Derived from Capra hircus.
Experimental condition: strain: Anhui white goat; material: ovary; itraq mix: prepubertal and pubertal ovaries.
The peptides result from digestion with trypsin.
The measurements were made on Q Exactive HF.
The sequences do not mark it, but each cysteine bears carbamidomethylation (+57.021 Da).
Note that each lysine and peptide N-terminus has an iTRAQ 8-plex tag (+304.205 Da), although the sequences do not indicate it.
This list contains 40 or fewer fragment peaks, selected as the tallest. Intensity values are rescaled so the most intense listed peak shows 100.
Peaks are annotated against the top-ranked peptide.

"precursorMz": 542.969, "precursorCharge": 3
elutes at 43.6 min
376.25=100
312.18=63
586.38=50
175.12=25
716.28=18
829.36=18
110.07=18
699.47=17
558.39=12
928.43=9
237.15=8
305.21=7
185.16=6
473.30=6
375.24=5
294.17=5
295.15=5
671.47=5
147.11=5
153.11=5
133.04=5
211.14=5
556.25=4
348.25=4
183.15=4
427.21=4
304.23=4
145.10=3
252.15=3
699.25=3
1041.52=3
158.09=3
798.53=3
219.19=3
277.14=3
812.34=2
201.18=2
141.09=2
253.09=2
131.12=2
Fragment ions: 175.12 is y1 +R; 312.18 is y2 +H; 427.21 is y3 +D; 556.25 is y4 +E; 716.28 is y5 +C; 829.36 is y6 +L; 928.43 is y7 +V; 1041.52 is y8 +L; 376.25 is b1 +A; 473.30 is b2 +P; 586.38 is b3 +L; 699.47 is b4 +L; 798.53 is b5 +V; 158.09 is y1-NH3; 294.17 is y2-H2O; 295.15 is y2-NH3; 699.25 is y5-NH3; 812.34 is y6-NH3; 348.25 is a1; 558.39 is a3; 671.47 is a4; 183.15 is internal-PL-CO; 211.14 is internal-PL; 253.09 is internal-DH; 110.07 is immonium H; 133.04 is immonium C(cam)
Ranking:
1) APLLVLCEDHR: 0.99
Modified residues: only the fixed ones | Explained intensity: 87% | Bonds covered: 10 of 10 | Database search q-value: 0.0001 | Observed mass: 1625.885 Da